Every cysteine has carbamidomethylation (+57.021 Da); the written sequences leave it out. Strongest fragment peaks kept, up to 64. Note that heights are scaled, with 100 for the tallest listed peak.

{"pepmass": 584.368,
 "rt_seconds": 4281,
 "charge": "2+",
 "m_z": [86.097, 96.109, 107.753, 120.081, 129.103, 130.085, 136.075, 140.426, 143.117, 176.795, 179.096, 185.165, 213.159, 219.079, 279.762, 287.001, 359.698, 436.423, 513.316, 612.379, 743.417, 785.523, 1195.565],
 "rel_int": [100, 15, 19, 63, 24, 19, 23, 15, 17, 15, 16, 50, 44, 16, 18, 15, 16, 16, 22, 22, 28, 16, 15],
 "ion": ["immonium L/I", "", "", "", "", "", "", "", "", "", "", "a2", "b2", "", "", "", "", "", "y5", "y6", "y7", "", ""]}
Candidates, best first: {"LVIVMVGLPAR": 0.90}
Elemental formula: C54H98N14O12S
Theoretical neutral mass: 1166.7209 Da
Bond coverage: 4 of 10
Species: Aspergillus brasiliensis
Order not shown by the fragments: L1-V2, I3-V4, G7-R11

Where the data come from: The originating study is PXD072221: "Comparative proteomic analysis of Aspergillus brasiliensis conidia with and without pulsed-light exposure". Organism of origin: Aspergillus brasiliensis CBS 101740. Recorded for this sample: strain: CBS 101740; material: conidia; treatment: untreated control; dose: 0 J/cm2. Proteins were digested with trypsin. Instrument used: Q Exactive HF.